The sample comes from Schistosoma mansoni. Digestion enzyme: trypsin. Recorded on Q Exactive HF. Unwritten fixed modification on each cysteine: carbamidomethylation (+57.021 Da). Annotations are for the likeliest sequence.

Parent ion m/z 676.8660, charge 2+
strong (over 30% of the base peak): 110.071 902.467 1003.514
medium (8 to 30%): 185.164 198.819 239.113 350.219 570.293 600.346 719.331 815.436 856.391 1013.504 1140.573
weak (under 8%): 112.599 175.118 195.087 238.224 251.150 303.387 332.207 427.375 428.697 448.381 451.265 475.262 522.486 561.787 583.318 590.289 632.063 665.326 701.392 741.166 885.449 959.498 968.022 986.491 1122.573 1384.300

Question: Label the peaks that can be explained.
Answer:
175.12: y1
600.35: y5
701.39: y6
815.44: y7
902.47: y8
1003.51: y9
1140.57: y10
350.22: b3
451.27: b4
583.32: y5-NH3
986.49: y9-NH3
561.79: y10-H2O^2+
332.21: b3-H2O
185.16: a2
239.11: internal-HT
251.15: internal-IH
110.07: imm(H)

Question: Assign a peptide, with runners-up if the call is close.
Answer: VIHTSNTPTLNR (confident, 99%)

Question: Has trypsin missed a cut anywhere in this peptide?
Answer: Missed sites: 0.

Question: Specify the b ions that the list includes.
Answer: b3 and b4.